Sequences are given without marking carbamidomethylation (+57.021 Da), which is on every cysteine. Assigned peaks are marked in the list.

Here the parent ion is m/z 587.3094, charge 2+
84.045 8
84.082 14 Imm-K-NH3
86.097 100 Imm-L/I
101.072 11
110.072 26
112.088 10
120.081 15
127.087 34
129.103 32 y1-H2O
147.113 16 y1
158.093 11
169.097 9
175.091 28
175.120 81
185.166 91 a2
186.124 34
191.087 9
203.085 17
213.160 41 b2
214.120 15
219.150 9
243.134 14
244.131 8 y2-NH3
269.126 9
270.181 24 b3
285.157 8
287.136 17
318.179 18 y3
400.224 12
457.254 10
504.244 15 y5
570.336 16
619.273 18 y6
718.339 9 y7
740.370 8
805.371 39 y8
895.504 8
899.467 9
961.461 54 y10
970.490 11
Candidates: {"LVGVSVDADGNK": 0.99}
Modified residues: none
Elemental formula: C49H84N14O19
Precursor mass error: +0.5 ppm
Matched intensity: 52%
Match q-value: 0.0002
Protein: Glycine dehydrogenase (decarboxylating) (gcvP, A0ABY3ZBT4)
Location: 307-318
Measured neutral mass: 1172.604 Da

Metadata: The sample comes from Streptomyces rimosus subsp. rimosus. Sample conditions: material: cells. Cleavage enzyme: trypsin. Source instrument: Q Exactive HF. Fragment peaks have been charge-reduced to 1+ wherever their charge could be determined.